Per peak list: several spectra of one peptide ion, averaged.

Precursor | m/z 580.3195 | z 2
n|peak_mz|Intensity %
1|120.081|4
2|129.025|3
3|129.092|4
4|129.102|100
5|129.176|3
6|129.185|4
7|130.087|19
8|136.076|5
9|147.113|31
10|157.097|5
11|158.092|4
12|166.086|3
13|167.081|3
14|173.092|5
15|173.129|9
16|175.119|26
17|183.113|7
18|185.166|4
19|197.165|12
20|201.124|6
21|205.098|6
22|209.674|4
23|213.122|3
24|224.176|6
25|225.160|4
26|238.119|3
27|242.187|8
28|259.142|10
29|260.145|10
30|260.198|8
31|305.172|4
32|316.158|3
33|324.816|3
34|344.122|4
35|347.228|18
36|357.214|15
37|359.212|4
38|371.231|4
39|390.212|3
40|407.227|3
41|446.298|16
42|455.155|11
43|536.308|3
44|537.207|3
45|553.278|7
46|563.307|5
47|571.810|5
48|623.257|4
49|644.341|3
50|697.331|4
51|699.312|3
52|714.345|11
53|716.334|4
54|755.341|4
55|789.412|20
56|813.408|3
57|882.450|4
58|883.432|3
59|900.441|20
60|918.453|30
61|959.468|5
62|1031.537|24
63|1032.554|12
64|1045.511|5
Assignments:
  147.113 y1 +K
  260.198 y2 +L
  347.228 y3 +S
  446.298 y4 +V
  789.412 y8
  918.453 y9 +E
  1031.537 y10 +L
  242.187 b2 +KL
  371.231 b3 +E
  714.345 b7
  813.408 b8 +V
  900.441 b9 +S
  129.102 y1-H2O
  130.087 y1-NH3
  224.176 b2-H2O
  225.160 b2-NH3
  571.810 precursor-NH3^2
  173.129 SL-CO internal
  183.113 SL-H2O internal
  201.124 SL internal
  344.122 GGND internal
  1032.554 y10 isotope
Best match: KLEGGNDVSLK (almost certain, 99%)
PTMs: none | Elemental formula: C49H86N14O18 | Theoretical neutral mass: 1158.6245 Da | Backbone bonds with an ion: 7 of 10 | Protein match: Pyruvate kinase I (pykF, P0AD61) | Protein's organism: Escherichia coli | Order taken from the database: G4-D7

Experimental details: Organism of origin: Escherichia coli. Ion dissociation was performed by HCD.